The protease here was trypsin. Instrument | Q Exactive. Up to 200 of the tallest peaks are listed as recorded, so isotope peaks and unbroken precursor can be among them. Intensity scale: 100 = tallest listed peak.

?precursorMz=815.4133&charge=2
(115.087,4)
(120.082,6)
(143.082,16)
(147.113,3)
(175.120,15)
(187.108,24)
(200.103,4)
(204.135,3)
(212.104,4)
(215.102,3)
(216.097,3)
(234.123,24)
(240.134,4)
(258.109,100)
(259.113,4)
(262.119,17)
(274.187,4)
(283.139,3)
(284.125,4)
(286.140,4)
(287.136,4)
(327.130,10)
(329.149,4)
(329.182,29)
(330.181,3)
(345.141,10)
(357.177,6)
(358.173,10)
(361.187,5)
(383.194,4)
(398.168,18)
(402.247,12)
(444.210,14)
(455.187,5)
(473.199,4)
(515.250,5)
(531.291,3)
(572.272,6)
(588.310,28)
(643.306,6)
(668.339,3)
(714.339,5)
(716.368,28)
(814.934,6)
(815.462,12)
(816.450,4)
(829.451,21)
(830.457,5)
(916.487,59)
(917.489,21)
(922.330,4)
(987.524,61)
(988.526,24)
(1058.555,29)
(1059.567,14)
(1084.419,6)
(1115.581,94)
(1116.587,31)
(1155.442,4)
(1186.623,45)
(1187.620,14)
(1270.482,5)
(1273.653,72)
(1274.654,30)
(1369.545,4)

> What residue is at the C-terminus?
Arginine, i.e. R.

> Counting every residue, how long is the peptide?
The peptide has 17 residues.

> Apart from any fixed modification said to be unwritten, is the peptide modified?
The answer is no.

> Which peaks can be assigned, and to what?
175.120,y1+
274.187,y2+
402.247,y3+
531.291,y4+
588.310,y5+
716.368,y6+
829.451,y7+
916.487,y8+
987.524,y9+
1058.555,y10+
1115.581,y11+
1186.623,y12+
1273.653,y13+
143.082,b2+
258.109,b3+
357.177,b4+
444.210,b5+
515.250,b6+
572.272,b7+
643.306,b8+
714.339,b9+
115.087,a2+
329.182,a4+
187.108,VS internal
200.103,AGA internal
215.102,DV internal
216.097,SAG internal
286.140,ADV internal
287.136,SAGA internal
259.113,b3+ isotope
830.457,y7+ isotope
917.489,y8+ isotope
988.526,y9+ isotope
1059.567,y10+ isotope
1116.587,y11+ isotope
1187.620,y12+ isotope
1274.654,y13+ isotope

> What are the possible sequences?
AADVSAGAASLQGEQVR (prob. 99%)

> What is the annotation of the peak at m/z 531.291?
The peak at m/z 531.291 is assigned to y4+, which represents the last 4 residues (EQVR), charge 1+.

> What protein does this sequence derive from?
Lipopolysaccharide export system protein LptC (Pden_2607, A1B5A0), residues 102 to 118.